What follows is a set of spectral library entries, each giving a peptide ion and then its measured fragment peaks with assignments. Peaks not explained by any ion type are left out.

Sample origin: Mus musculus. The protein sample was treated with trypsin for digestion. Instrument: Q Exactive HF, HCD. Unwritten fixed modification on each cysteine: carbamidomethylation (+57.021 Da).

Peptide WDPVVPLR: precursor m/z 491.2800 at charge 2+
159.092	26	immonium W
175.119	23	y1
274.120	5	a2
296.197	9	int PVV
340.726	33	y6^2
368.229	8	y3-NH3
385.257	40	y3
484.324	50	y4
583.392	28	y5
680.446	100	y6
795.476	13	y7
Probability: 99%